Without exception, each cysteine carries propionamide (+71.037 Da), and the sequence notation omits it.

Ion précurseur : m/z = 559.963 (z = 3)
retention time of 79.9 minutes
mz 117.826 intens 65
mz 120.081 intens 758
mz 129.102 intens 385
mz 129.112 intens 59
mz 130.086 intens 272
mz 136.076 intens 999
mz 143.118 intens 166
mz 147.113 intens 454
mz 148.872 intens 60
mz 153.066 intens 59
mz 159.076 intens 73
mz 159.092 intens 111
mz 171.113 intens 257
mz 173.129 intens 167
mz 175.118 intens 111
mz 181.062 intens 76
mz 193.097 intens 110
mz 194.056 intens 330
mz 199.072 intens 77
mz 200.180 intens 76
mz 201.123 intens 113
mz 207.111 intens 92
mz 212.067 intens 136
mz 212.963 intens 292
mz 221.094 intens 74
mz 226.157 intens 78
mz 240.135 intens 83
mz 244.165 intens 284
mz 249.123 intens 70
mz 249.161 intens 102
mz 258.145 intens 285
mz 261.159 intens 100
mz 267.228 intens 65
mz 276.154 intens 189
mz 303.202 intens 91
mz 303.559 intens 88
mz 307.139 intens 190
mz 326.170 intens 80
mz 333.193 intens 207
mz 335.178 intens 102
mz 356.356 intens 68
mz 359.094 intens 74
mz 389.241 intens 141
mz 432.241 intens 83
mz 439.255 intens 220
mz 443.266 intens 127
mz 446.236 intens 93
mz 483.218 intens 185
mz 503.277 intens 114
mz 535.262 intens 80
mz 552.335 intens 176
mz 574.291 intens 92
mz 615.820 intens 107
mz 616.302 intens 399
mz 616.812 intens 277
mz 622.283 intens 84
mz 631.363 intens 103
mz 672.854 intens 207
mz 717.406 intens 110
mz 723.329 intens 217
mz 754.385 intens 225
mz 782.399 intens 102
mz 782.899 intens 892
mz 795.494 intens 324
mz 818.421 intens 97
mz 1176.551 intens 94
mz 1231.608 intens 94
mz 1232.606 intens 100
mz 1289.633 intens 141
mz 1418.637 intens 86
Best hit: IGYLN(+0.98)DRVDELLEK (confidence 90%)
PTMs: deamidation on N5
Molecular formula: C74H120N18O26
Calculated monoisotopic mass: 1676.8621 Da
Share of listed intensity explained: 41%
Backbone bonds with an ion: 9 of 13
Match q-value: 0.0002
Assigned peaks: 147.113 y1, 276.154 y2, 389.241 y3, 631.363 y5, 1231.608 y10, 672.854 y11^2, 754.385 y12^2, 782.899 y13^2, 171.113 b2, 1176.551 b10, 1289.633 b11, 129.102 y1-H2O, 130.086 y1-NH3, 258.145 y2-H2O, 143.118 a2, 129.112 imm(R), 136.076 imm(Y), 1232.606 y10 M+1

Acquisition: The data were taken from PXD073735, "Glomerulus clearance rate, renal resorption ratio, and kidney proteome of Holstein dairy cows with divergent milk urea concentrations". Organism: Bos taurus. The enzyme used for digestion was trypsin. Spectra were acquired on Q Exactive HF.